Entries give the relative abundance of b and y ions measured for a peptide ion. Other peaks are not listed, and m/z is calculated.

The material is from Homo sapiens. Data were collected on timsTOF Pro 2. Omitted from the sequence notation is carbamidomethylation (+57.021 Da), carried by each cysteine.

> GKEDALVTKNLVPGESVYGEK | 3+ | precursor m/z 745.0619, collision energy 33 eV
315.166=2333 [b3]
430.193=1444 [b4]
471.766=1111 [b9^2+]
483.232=3057 [y9^2+]
496.240=1278 [y4]
501.230=2722 [b5]
528.788=1444 [b10^2+]
532.767=1722 [y10^2+]
585.330=4390 [b11^2+]
614.314=1945 [b6]
634.864=3167 [b12^2+]
682.341=1222 [y6]
713.383=1666 [b7]
810.436=1444 [y15^2+]
814.430=1278 [b8]
868.405=1945 [y8]
942.525=1166 [b9]
960.010=1333 [y18^2+]
965.457=10000 [y9]
1024.531=1611 [y19^2+]
1056.568=2612 [b10]
1064.526=1222 [y10]
1169.652=3110 [b11]
1268.721=1833 [b12]
1419.748=555 [y13]

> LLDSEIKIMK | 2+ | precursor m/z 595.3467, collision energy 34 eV
278.153=2559 [y2]
342.202=1628 [b3]
519.332=2791 [y4]
632.416=2791 [y5]
912.540=2673 [b8]
963.518=10000 [y8]
1076.602=1279 [y9]

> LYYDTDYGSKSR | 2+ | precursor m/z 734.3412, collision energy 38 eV
277.155=6362 [b2]
534.299=2181 [y5]
555.245=8545 [b4]
656.293=7456 [b5]
697.363=2000 [y6]
812.390=10000 [y7]
913.437=3818 [y8]
1028.464=3818 [y9]
1191.528=5093 [y10]

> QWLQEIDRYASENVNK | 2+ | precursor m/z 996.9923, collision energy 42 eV
428.229=6113 [b3]
474.267=3057 [y4]
603.310=6113 [y5]
690.342=10000 [y6]
761.379=6943 [y7]
913.441=3611 [b7]
1069.542=9722 [b8]
1080.543=5835 [y9]
1195.570=2778 [y10]
1678.839=9722 [y14]

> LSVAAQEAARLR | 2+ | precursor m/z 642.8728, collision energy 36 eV
288.203=10000 [y2]
371.229=6538 [b4]
515.341=1923 [y4]
715.421=6729 [y6]
843.480=6538 [y7]
914.517=5962 [y8]
985.554=6538 [y9]
997.543=5576 [b10]
1110.627=1923 [b11]

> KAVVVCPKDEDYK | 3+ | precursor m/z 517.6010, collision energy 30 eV
299.208=8979 [b3]
310.176=5684 [y2]
398.276=4885 [b4]
425.203=3069 [y3]
447.714=5112 [y7^2+]
563.800=5112 [b10^2+]
577.263=5229 [y9^2+]
621.313=1136 [b11^2+]
626.798=4658 [y10^2+]
657.375=3635 [b6]
669.273=2273 [y5]
676.332=10000 [y11^2+]
711.850=6704 [y12^2+]
797.368=1364 [y6]
894.420=1364 [y7]
1054.451=1477 [y8]
1252.588=2727 [y10]

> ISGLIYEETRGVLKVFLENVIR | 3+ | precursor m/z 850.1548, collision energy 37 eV
258.145=3374 [b3]
371.229=8193 [b4]
372.224=5059 [y6^2+]
484.313=7593 [b5]
495.293=1566 [y8^2+]
501.314=9761 [y4]
559.340=7593 [y9^2+]
615.882=1566 [y10^2+]
630.357=3613 [y5]
743.441=5420 [y6]
771.978=5542 [y13^2+]
776.419=3855 [b7]
780.443=7832 [b14^2+]
822.501=5903 [y14^2+]
829.977=6504 [b15^2+]
887.023=1326 [y15^2+]
890.509=6748 [y7]
951.544=5420 [y16^2+]
989.578=4216 [y8]
1033.076=10000 [y17^2+]
1089.618=2891 [y18^2+]
1117.673=7471 [y9]
1146.160=5542 [y19^2+]
1174.670=1445 [y20^2+]
1187.673=3977 [b21^2+]
1218.187=4819 [y21^2+]
1230.757=6504 [y10]
1318.700=3977 [b12]
1329.825=3494 [y11]
1431.784=1205 [b13]